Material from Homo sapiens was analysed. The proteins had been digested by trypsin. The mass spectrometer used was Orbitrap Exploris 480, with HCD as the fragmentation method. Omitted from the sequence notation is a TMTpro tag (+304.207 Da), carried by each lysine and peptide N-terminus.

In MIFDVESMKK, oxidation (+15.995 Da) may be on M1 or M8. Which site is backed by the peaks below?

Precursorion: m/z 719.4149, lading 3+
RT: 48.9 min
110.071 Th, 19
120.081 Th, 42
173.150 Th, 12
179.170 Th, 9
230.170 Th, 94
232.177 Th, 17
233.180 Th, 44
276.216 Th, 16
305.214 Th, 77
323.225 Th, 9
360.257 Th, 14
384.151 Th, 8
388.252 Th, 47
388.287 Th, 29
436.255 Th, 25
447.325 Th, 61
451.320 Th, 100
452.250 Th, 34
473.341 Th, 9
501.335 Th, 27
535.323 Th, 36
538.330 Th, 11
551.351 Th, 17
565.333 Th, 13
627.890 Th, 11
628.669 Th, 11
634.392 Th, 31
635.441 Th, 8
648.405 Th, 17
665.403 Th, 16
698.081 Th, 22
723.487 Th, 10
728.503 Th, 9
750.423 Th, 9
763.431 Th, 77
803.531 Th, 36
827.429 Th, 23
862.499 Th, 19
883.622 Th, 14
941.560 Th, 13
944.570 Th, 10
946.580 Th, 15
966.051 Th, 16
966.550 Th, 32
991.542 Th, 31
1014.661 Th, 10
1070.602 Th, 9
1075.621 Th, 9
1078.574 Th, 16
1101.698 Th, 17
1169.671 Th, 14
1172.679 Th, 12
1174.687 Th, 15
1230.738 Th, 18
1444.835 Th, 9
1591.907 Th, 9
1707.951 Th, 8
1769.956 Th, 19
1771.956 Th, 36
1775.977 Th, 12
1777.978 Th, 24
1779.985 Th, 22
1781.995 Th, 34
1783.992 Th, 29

Answer: M1 (M(ox)IFDVESMKK). The signal assigned to b1 at 452.250, b4 at 827.429 and y5 at 1230.738 is compatible with M1 and not with M8.

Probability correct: 99%
Fragment annotation: 120.081 [imm. F]; 305.214 [cleaved tag]; 451.320 [y1]; 452.250 [b1]; 501.335 [b2-CH4SO]; 551.351 [y4^2]; 565.333 [b2]; 648.405 [b3-CH4SO]; 665.403 [y6^2]; 698.081 [prec-CH4SO^3]; 763.431 [b4-CH4SO]; 827.429 [b4]; 862.499 [b5-CH4SO]; 883.622 [y2]; 991.542 [b6-CH4SO]; 1014.661 [y3]; 1078.574 [b7-CH4SO]; 1101.698 [y4]; 1230.738 [y5]; 1444.835 [y7]; 1591.907 [y8]